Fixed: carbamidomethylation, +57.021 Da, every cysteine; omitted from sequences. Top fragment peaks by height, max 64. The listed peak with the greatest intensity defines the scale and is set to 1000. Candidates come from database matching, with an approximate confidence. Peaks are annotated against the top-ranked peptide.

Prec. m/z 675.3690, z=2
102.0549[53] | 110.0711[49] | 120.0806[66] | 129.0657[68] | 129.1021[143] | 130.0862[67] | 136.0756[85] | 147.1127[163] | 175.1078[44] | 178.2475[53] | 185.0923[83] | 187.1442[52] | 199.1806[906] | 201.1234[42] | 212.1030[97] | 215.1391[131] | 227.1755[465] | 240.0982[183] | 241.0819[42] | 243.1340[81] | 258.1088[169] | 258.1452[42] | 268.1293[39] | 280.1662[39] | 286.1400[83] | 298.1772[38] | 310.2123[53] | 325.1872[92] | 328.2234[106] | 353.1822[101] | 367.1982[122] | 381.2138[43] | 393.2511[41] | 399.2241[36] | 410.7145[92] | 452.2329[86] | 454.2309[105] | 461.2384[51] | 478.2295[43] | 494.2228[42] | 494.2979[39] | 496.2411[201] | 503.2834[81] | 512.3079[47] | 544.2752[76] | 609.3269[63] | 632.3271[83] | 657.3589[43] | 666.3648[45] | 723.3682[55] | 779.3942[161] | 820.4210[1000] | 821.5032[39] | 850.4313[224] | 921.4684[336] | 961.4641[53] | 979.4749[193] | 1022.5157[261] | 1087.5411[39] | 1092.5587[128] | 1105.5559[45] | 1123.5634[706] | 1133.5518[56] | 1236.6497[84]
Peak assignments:
147.11 y(1)
367.20 y(3)
496.24 y(4)
609.33 y(5)
723.37 y(6)
820.42 y(7)
410.71 y(7)^2
921.47 y(8)
461.24 y(8)^2
1022.52 y(9)
1123.56 y(10)
1236.65 y(11)
227.18 b(2)
328.22 b(3)
129.10 y(1)-H2O
130.09 y(1)-NH3
478.23 y(4)-H2O
353.18 y(6)-H2O^2
452.23 y(8)-H2O^2
1105.56 y(10)-H2O
310.21 b(3)-H2O
512.31 b(5)-H2O
199.18 a(2)
666.36 precursor-H2O^2
187.14 internal LT-CO
212.10 internal PN
215.14 internal LT
243.13 internal IE
325.19 internal PNI
454.23 internal PNIE
102.05 immonium E
136.08 immonium Y
Top candidate: ILTTTPNIEGYK, probability 99%
Modifications: none
Chemical formula: C61H100N14O20
Precursor mass error: -0.3 ppm
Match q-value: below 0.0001
Order not fixed by the main ion series: G10-Y11
Looks chimeric with: EQLEAFEEQVK [z=2] - b(2) 258.11, y(4) 503.28, y(5) 632.33, y(6) 779.39, y(7) 850.43, y(8) 979.47, y(9) 1092.56

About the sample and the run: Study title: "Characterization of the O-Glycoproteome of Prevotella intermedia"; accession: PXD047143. The analysed material came from Prevotella intermedia ATCC 25611 = DSM 20706. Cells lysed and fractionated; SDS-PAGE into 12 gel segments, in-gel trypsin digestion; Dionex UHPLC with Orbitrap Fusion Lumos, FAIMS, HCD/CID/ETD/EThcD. The sample: strain: ATCC 25611. Proteins were digested with trypsin. Instrument | Orbitrap Fusion Lumos.